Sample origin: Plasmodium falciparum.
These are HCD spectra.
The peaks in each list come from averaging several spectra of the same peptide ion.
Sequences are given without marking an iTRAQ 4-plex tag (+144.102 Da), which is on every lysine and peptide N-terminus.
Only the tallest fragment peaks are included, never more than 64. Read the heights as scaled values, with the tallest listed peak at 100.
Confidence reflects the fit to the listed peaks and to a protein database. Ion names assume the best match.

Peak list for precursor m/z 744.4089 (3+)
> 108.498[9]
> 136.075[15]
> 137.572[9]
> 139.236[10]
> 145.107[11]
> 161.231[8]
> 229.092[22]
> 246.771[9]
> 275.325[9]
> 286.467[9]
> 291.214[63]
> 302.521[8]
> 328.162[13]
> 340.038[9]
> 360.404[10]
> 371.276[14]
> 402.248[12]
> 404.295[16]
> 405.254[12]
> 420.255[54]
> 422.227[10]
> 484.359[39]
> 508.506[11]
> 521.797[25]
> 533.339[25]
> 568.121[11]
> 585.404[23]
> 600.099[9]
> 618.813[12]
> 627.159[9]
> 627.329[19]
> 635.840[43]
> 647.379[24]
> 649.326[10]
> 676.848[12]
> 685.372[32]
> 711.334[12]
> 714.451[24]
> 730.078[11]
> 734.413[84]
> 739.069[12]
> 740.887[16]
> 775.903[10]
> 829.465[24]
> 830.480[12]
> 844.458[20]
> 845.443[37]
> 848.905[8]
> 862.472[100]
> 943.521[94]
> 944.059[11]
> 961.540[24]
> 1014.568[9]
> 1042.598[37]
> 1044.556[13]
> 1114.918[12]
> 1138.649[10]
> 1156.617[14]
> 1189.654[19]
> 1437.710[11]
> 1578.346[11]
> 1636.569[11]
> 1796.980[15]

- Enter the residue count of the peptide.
  Its length is 17 residues.

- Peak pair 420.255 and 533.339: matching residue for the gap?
  Difference 113.084, in line with leucine or isoleucine (L/I) (residue mass 113.084).

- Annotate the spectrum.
  291.214 (y1), 420.255 (y2), 533.339 (y3), 647.379 (y4), 734.413 (y5), 862.472 (y6), 961.540 (y7), 371.276 (b2), 484.359 (b3), 585.404 (b4), 714.451 (b5), 829.465 (b6), 943.521 (b7), 1042.598 (b8), 1156.617 (b9), 402.248 (y2-H2O), 844.458 (y6-H2O), 845.443 (y6-NH3), 635.840 (y10-H2O^2+), 229.092 (int. NN), 328.162 (int. NVN), 145.107 (cleaved tag), 830.480 (b6 13C)

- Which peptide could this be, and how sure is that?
  #1 ILLTEDNVNNVQSNIEK | 99%

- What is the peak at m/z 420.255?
  For m/z 420.255, the assignment is y2: the last 2 residues (EK), charge 1+.

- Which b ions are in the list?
  b2, b3, b4, b5, b6, b7, b8 and b9.

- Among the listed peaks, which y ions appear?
  y1, y2, y3, y4, y5, y6 and y7.